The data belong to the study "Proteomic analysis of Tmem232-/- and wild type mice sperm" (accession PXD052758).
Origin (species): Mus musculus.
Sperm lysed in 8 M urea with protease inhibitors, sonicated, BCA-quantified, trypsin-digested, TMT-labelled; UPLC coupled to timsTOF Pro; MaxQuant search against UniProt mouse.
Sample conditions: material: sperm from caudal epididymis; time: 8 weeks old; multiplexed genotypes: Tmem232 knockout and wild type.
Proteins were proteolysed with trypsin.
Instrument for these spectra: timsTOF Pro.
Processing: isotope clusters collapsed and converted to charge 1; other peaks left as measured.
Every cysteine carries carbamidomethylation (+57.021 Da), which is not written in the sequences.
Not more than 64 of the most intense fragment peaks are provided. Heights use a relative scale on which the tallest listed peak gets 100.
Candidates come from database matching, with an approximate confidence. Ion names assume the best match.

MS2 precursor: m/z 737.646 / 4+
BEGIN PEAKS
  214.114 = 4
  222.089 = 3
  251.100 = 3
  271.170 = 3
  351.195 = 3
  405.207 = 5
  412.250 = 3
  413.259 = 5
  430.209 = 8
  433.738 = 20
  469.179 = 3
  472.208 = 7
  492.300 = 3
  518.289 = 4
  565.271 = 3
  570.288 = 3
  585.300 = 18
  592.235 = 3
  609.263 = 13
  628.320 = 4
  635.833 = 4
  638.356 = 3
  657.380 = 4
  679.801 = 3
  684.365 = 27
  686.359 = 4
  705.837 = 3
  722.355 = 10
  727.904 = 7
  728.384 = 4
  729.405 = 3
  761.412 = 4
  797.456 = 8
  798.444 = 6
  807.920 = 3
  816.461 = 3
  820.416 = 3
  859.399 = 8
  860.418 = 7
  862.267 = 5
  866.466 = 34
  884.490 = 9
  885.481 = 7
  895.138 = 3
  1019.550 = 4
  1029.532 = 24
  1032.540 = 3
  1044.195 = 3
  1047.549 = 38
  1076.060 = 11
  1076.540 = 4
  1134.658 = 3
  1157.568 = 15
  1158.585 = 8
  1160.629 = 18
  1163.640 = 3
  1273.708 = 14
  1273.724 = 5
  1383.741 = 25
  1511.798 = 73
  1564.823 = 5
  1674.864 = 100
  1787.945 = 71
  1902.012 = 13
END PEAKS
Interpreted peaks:
- internal SY, 251.100
- y6++, 430.209
- b8-H2O++, 433.738
- y3, 472.208
- b5, 585.300
- y4-NH3, 592.235
- y4, 609.263
- y10++, 635.833
- b6, 684.365
- y5, 722.355
- y12++, 727.904
- b7, 797.456
- y6, 859.399
- b8-H2O, 866.466
- b8, 884.490
- a9, 1019.550
- b9-H2O, 1029.532
- y17++, 1032.540
- b9, 1047.549
- y18++, 1076.060
- y9, 1157.568
- b10, 1160.629
- b11, 1273.708
- y11, 1383.741
- y13, 1511.798
- b14, 1564.823
- y14, 1674.864
- y15, 1787.945
Peptide candidates:
1) RLDEAVISYILYGALLGLQHLHCHR, almost certain
Formula: C133H211N39O35S
Matched intensity: 79%
Bond coverage: 16 of 24
Protein match: Myosin-IIIb (Myo3b, Q1EG27)